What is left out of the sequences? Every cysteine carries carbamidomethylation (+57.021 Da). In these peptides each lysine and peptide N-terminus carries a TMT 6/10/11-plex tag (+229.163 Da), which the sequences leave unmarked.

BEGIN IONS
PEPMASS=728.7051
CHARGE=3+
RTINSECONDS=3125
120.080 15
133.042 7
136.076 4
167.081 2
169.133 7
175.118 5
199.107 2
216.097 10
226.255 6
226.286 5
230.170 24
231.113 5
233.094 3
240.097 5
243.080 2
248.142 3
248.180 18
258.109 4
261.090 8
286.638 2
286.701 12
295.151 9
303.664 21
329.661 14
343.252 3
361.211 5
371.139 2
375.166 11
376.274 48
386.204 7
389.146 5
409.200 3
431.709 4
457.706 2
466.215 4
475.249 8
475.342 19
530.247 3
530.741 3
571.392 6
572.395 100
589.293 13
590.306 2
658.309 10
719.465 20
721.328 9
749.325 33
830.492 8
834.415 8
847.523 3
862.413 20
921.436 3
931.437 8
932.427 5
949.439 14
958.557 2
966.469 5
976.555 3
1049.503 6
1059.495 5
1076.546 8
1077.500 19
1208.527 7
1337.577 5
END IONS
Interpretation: MNNCLSQMEQFPVK, confident
Modified residues: only the fixed ones | Elemental formula: C88[13C]8H156N22[15N]2O27S3 | Monoisotopic mass: 2183.0943 Da | Matched intensity: 72% | Cleavages seen: 13 of 13 | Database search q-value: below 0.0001 | Protein's organism: Homo sapiens | Observed mass: 2183.093 Da
Interpreted peaks:
572.395 y3
376.274 y1
749.325 b4
230.170 tag ion
862.413 b5
719.465 y4
475.342 y2
1077.500 b7
120.080 Imm-F
949.439 b6
589.293 b3
286.701 y3++
216.097 internal-SQ
721.328 a4
475.249 b2
830.492 y5-NH3
261.090 internal-ME
931.437 b6-H2O
834.415 a5
133.042 Imm-C(cam)
1208.527 b8
1049.503 a7
389.146 internal-QME
361.211 b1
240.097 internal-EQ-H2O
1059.495 b7-H2O
1337.577 b9
258.109 internal-EQ
976.555 y6
233.094 internal-ME-CO
847.523 y5
243.080 internal-ME-H2O
958.557 y6-H2O
371.139 internal-QME-H2O

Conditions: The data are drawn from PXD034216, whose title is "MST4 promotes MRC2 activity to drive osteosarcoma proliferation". Sampled organism(s): Homo sapiens. Conditions of this sample: strain: SaOS-2; material: osteosarcoma cells; tmt mix: MST4 overexpression and empty vector control, three replicates each. Digestion: trypsin. Fragmentation by HCD; spectra measured on Orbitrap Fusion.